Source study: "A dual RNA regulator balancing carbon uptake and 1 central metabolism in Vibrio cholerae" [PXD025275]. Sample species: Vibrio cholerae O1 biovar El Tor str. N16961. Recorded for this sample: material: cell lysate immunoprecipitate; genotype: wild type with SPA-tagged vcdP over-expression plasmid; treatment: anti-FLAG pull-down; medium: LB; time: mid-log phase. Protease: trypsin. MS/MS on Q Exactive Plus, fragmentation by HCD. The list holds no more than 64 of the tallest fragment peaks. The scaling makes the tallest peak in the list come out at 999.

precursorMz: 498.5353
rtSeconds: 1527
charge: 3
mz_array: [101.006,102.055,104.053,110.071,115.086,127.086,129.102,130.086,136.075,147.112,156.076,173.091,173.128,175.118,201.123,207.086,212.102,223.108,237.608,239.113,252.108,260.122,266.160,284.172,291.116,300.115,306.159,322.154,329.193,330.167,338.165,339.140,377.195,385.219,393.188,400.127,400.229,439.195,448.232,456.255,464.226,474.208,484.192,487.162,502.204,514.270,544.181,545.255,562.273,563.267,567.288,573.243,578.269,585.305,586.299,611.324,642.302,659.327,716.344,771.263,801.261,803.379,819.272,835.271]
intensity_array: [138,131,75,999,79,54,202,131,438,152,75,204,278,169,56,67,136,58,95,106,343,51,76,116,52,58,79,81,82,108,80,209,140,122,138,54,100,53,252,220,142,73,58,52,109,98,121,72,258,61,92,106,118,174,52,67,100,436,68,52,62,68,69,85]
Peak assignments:
175.118	y1
306.159	y2
377.195	y3
448.232	y4
562.273	y5
659.327	y6
330.167	y6++
716.344	y7
803.379	y8
400.127	b3
487.162	b4
544.181	b5
835.271	b8
642.302	y6-NH3
393.188	y8-H2O++
104.053	M immonium
110.071	H immonium
Interpretation: DM(ox)HSGM(ox)SGPNAAMR (almost certain)
PTMs: oxidation on M2 and oxidation on M6; Calculated mass: 1492.5857 Da; Intensity explained: 37%; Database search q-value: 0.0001; Protein match: L-lactate dehydrogenase (lldD, Q9KKW6); Residues: 167-180; Organism: Vibrio cholerae; Order not shown by the fragments: D1-H3